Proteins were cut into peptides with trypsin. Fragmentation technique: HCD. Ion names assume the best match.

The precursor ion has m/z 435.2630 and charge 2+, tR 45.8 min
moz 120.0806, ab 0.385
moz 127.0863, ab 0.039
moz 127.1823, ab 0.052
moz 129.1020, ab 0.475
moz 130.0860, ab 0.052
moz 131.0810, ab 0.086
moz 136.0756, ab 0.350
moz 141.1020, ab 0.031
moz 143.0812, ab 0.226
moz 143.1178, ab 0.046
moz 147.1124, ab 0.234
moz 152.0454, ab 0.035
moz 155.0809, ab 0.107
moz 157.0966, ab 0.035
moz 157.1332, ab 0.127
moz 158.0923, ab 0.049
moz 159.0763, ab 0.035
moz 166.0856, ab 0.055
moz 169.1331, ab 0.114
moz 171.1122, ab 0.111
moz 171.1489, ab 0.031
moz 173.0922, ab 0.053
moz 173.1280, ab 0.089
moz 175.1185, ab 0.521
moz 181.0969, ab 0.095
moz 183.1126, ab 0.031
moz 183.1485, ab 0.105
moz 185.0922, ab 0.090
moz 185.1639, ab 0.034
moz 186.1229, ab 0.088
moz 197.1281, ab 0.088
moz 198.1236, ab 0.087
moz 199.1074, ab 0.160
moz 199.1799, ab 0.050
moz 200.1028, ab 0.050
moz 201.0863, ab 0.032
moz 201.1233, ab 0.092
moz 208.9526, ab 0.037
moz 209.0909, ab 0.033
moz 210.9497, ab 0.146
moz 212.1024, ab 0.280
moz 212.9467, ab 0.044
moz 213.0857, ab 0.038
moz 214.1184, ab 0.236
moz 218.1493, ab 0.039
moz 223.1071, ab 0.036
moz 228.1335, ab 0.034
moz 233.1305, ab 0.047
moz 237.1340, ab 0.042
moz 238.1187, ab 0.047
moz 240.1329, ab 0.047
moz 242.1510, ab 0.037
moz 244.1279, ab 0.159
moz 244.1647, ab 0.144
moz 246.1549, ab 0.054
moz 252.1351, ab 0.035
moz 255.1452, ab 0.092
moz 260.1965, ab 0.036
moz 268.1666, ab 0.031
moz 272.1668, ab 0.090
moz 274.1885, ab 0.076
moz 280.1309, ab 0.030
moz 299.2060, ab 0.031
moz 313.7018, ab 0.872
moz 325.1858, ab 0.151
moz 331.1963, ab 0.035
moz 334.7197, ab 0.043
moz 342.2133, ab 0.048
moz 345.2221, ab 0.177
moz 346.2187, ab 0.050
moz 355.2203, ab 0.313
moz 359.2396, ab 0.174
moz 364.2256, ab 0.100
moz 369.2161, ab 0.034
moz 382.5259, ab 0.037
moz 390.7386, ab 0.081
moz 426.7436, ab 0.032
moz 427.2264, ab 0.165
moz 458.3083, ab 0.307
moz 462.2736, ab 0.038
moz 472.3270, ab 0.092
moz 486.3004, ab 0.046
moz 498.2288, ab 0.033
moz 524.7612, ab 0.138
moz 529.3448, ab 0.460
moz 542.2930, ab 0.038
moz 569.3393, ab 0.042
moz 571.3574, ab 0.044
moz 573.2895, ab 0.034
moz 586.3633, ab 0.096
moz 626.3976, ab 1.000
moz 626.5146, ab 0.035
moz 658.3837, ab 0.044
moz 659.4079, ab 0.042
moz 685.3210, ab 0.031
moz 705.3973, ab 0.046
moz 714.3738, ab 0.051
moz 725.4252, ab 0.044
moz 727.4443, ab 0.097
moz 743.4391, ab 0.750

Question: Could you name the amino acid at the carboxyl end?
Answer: Arginine, written R.

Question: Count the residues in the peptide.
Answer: 8 residues.

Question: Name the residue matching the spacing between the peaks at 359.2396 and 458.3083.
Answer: Subtraction gives 99.0687, which matches the residue mass of valine (V) (99.0684).

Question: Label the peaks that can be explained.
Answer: 158.0923: y1-NH3; 175.1185: y1; 244.1279: b2; 246.1549: y2; 268.1666: int PAV; 313.7018: y6^2+; 342.2133: y3-NH3; 359.2396: y3; 458.3083: y4; 529.3448: y5; 626.3976: y6

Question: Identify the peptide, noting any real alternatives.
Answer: KDPAVLAR
Assignment confidence: near certain

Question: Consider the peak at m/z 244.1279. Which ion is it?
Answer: The m/z 244.1279 peak is b2, meaning the first 2 residues (KD), charge 1+.

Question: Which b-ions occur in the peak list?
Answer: b2.